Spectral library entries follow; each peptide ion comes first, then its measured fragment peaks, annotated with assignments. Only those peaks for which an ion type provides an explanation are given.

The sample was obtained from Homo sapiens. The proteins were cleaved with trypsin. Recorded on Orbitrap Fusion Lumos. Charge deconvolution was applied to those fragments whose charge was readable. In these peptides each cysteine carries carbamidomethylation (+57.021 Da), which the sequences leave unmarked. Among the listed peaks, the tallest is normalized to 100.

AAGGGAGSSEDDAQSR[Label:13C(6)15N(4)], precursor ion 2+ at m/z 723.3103
  115.087=3 = a2
  143.081=4 = b2
  172.072=4 = int(GGG)
  243.109=7 = int(AGGG)
  257.125=3 = b4
  272.159=7 = y2
  286.151=6 = a5
  314.146=11 = b5
  357.188=8 = a6
  367.173=3 = b6-H2O
  385.183=9 = b6
  400.217=4 = y3
  424.193=2 = b7-H2O
  471.255=11 = y4
  511.225=2 = b8-H2O
  522.217=3 = y10-H2O(2+)
  586.283=7 = y5
  595.252=2 = y12(2+)
  614.756=4 = y13-H2O(2+)
  623.760=4 = y13(2+)
  643.267=4 = y14-H2O(2+)
  678.783=3 = y15-H2O(2+)
  701.312=16 = y6
  830.352=16 = y7
  917.383=40 = y8
  1004.415=31 = y9
  1043.428=7 = y10-H2O
  1061.437=100 = y10
  1132.473=19 = y11
  1189.494=19 = y12
  1246.512=6 = y13
  1303.538=25 = y14
  1374.569=4 = y15
Certainty: 99%

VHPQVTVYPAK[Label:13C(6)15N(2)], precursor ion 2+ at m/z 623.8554
  110.072=2 = imm. H
  136.076=1 = imm. Y
  137.117=1 = y1-H2O
  155.127=1 = y1
  209.140=5 = a2
  226.119=2 = int(PQ)
  237.135=32 = b2
  323.218=5 = y3
  325.188=2 = int(PQV)
  486.281=4 = y4
  525.304=1 = int(PQVTV)
  565.315=1 = y10-H2O(2+)
  615.338=3 = precursor-NH3(2+)
  688.368=6 = int(PQVTVY)
  761.434=2 = b7
  785.465=2 = y7
  913.525=2 = y8
  924.494=4 = b8
  1010.577=100 = y9
  1147.638=8 = y10
  1246.705=22 = precursor
Certainty: 99%